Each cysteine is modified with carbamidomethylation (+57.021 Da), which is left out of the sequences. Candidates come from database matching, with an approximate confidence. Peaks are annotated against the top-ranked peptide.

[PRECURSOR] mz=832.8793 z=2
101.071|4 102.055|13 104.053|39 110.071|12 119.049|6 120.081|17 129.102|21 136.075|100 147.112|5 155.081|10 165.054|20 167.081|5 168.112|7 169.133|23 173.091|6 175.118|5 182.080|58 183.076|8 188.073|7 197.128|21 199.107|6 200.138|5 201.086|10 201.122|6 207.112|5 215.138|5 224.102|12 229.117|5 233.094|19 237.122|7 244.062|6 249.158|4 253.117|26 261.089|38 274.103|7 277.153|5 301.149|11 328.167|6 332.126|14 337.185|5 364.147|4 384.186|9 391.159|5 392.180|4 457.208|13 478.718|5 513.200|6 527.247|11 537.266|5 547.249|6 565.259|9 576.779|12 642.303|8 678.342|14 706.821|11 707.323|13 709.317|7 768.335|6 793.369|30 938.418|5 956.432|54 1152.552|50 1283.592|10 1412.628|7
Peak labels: {"182.08": "y1 +Y", "253.12": "y2 +A", "513.20": "y4 +ME", "709.32": "y6 +PV", "301.15": "b3 +KGD", "565.26": "b5 +TY", "678.34": "b6 +L", "793.37": "b7 +D", "956.43": "b8 +Y", "478.72": "b8^2", "527.25": "b9^2 +P", "1152.55": "b10 +V", "576.78": "b10^2", "1283.59": "b11 +M", "642.30": "b11^2", "1412.63": "b12 +E", "706.82": "b12^2", "364.15": "y3-H2O", "168.11": "b2-H2O", "384.19": "b4-H2O", "547.25": "b5-H2O", "938.42": "b8-H2O", "537.27": "a5", "169.13": "internal PV-CO", "173.09": "internal EA-CO", "183.08": "internal EA-H2O", "197.13": "internal PV", "201.09": "internal EA", "201.12": "internal LD-CO", "229.12": "internal LD", "233.09": "internal ME-CO", "249.16": "internal YL-CO", "261.09": "internal ME", "274.10": "internal GDT", "277.15": "internal YL", "328.17": "internal PVM", "332.13": "internal MEA", "392.18": "internal YLD", "457.21": "internal PVME", "102.06": "imm E", "104.05": "imm M", "136.08": "imm Y", "707.32": "b12^2+i"}
Assignment: KGDTYLDYPVMEAY (very high, 99%)
Chemical formula: C76H109N15O25S; Matched intensity: 81%; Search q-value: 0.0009; Specificity: one end was not made by the enzyme; Stretches of unproven order: K1-D3, T4-Y5

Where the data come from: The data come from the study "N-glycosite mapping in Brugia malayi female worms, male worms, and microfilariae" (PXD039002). organism=Brugia malayi. Sample details: material: microfilariae; time: microfilariae; treatment: PNGase F deglycosylation in 18O water; extract: total tryptic peptides (no enrichment). Enzyme: trypsin. MS/MS on Q Exactive, fragmentation by HCD.